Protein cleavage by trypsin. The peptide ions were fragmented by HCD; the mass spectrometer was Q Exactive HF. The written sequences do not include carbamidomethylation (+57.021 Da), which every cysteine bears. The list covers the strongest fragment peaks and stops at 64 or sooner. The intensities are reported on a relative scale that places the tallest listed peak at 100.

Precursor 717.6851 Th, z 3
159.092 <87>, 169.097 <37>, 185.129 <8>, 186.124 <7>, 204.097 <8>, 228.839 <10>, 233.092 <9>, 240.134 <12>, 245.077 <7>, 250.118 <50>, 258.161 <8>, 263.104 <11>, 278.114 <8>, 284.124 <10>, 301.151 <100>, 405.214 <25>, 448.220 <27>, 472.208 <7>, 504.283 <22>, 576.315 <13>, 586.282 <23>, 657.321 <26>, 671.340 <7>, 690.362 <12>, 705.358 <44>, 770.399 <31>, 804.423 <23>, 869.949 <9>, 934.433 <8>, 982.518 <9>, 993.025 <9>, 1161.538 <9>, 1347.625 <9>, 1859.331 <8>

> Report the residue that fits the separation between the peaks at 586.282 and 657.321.
Here the gap is 71.039, a match for alanine (A) with its residue mass of 71.037.

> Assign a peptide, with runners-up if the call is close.
GKDDAVALFDEWVEKFPAN
ID confidence: 99%
Not ruled out: none found

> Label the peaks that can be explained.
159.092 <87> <Imm-W>, 169.097 <37> <b2-NH3>, 185.129 <8> <internal AL>, 186.124 <7> <b2>, 204.097 <8> <y2>, 228.839 <10> <?>, 233.092 <9> <?>, 240.134 <12> <?>, 245.077 <7> <internal DE>, 250.118 <50> <?>, 258.161 <8> <?>, 263.104 <11> <internal FD>, 278.114 <8> <?>, 284.124 <10> <b3-NH3>, 301.151 <100> <b3>, 405.214 <25> <internal EKF>, 448.220 <27> <y4>, 472.208 <7> <?>, 504.283 <22> <internal VEKF>, 576.315 <13> <y5>, 586.282 <23> <b6>, 657.321 <26> <b7>, 671.340 <7> <?>, 690.362 <12> <?>, 705.358 <44> <y6>, 770.399 <31> <b8>, 804.423 <23> <y7>, 869.949 <9> <?>, 934.433 <8> <?>, 982.518 <9> <?>, 993.025 <9> <?>, 1161.538 <9> <b11>, 1347.625 <9> <b12>, 1859.331 <8> <?>

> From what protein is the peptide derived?
Thioredoxin domain-containing protein (C35B1.5, O45060), residues 133 to 151.

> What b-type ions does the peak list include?
b2, b3, b6, b7, b8, b11 and b12.